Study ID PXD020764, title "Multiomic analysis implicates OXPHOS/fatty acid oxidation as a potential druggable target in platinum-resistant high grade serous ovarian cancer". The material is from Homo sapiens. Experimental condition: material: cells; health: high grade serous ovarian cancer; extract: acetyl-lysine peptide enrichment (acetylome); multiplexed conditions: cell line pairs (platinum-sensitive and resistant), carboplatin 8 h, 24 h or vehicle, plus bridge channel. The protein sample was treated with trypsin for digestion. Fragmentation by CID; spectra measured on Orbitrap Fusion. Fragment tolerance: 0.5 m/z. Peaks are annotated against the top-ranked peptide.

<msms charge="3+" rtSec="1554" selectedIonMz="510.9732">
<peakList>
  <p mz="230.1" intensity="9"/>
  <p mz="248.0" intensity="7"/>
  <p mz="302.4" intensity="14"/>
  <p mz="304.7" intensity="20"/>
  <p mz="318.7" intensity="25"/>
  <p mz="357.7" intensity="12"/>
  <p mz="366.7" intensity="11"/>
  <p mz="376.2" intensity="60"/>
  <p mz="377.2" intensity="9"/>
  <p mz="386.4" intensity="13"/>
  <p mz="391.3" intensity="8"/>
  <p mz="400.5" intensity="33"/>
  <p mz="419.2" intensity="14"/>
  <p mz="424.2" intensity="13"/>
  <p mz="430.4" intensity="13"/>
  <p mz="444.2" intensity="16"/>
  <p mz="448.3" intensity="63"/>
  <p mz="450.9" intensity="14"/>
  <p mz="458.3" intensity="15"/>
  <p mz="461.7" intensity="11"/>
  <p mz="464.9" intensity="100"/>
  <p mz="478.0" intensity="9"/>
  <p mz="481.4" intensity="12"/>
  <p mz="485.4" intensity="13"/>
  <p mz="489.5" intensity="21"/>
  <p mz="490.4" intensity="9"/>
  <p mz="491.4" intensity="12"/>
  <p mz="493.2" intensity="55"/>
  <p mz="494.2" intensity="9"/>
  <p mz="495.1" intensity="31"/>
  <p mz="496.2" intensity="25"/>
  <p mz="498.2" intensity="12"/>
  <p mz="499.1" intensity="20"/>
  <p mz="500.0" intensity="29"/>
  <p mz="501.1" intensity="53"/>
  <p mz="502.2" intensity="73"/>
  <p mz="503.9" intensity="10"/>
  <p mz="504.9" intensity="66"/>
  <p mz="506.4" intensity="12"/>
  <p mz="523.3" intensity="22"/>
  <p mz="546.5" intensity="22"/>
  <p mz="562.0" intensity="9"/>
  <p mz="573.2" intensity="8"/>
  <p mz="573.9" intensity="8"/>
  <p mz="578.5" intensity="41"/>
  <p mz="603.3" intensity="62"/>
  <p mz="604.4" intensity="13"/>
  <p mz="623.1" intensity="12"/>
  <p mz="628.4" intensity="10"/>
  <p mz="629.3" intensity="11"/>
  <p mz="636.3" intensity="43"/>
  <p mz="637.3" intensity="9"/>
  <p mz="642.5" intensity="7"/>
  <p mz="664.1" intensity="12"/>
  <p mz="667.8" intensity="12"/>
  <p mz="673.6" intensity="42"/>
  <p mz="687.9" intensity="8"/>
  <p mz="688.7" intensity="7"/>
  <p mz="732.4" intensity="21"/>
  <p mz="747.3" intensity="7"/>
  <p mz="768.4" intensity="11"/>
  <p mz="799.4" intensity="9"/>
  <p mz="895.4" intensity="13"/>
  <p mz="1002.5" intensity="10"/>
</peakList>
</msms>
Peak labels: 302.4 = y3 2+, 318.7 = b4 2+, 366.7 = y4 2+, 376.2 = y1, 377.2 = y1 iso1, 391.3 = b5-H2O 2+, 400.5 = b5 2+, 424.2 = b2, 448.3 = y5 2+, 464.9 = b6 2+, 493.2 = b7 2+, 523.3 = b3, 546.5 = y2, 578.5 = b8 2+, 603.3 = y3, 604.4 = y3 iso1, 623.1 = y8 2+, 636.3 = b4, 637.3 = b4 iso1, 732.4 = y4, 799.4 = b5, 895.4 = y5
Plausible peptides: {"[TMT6plex]-GHVIYEGK[Acetyl]K[TMT6plex]": 0.99}
Monoisotopic mass: 1529.8972 Da; Backbone bonds with an ion: 8 of 8; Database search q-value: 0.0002; From protein: Nuclear receptor corepressor 2 (NCOR2, Q9Y618); Protein's organism: Homo sapiens; Neutral mass: 1529.898 Da